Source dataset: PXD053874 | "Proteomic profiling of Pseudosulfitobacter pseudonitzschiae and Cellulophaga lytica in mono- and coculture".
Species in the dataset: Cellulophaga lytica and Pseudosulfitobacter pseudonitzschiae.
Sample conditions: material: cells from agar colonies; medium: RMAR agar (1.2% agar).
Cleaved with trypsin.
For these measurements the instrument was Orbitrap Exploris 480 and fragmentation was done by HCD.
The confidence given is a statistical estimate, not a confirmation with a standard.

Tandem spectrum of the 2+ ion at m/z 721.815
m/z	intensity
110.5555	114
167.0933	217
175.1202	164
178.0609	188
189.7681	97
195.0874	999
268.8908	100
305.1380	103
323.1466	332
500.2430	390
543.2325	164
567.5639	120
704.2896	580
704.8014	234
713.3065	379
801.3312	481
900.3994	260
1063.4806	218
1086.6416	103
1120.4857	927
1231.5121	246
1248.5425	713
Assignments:
  175.1202 y1
  500.2430 y4
  801.3312 y7
  900.3994 y8
  1120.4857 y10
  1248.5425 y11
  195.0874 b2
  323.1466 b3
  543.2325 b5
  1231.5121 y11-NH3
  305.1380 b3-H2O
  167.0933 a2
  713.3065 precursor-NH3 2+
Possible peptides:
  GHQGYVGEDGMHR, confident, 99%
Modifications: none
Molecular formula: C59H87N21O20S
Calculated mass: 1441.6157 Da
Share of listed intensity explained: 75%
Backbone bonds with an ion: 6 of 12
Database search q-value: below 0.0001
From protein: 1,4-dihydroxy-2-naphthoyl-CoA synthase (menB, F0RC85)
Residues: 103-115
Observed mass: 1441.615 Da
Stretches of unproven order: G1-H2, G4-Y5, G7-D9, G10-H12